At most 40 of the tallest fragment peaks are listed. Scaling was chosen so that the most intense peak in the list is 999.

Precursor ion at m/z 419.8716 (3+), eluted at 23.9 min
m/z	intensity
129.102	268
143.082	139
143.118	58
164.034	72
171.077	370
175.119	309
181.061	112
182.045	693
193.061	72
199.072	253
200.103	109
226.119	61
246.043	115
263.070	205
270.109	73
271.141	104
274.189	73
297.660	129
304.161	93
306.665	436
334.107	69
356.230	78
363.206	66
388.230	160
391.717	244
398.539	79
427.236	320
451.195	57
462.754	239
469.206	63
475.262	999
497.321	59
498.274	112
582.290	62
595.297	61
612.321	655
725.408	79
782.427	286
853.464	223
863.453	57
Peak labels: {"175.119": "y1", "274.189": "y2", "388.230": "y3", "475.262": "y4", "612.321": "y5", "306.665": "y5 2+", "725.408": "y6", "363.206": "y6 2+", "782.427": "y7", "391.717": "y7 2+", "853.464": "y8", "427.236": "y8 2+", "462.754": "y9 2+", "498.274": "y10 2+", "263.070": "b2", "334.107": "b3", "595.297": "y5-NH3", "297.660": "y5-H2O 2+", "199.072": "b2-CH4SO", "270.109": "b3-CH4SO", "469.206": "b6-CH4SO", "582.290": "b7-CH4SO", "398.539": "p-CH4SO 3+", "143.082": "internal-AA", "200.103": "internal-AAG", "271.141": "internal-AAAG"}
First choice: DM(ox)AAAGLHSNVR
Reliability: confident
Calculated mass: 1256.5932 Da; Mass error: -0.2 ppm; Bond coverage: 10 of 11; Protein match: Anaphase-promoting complex subunit 7 (ANAPC7, Q9UJX3); Residues: 9-20; Taxon: Homo sapiens; Measured neutral mass: 1256.593 Da

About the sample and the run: Taxonomy: Homo sapiens. Conditions of this sample: clinical group: histologically normal; time: fetal; material: heart; extract: basic reversed-phase peptide fractionation; method: basic reversed-phase fractionation, LTQ Orbitrap Elite; fraction: 12. The enzyme used for digestion was trypsin. Fragmentation was carried out by HCD.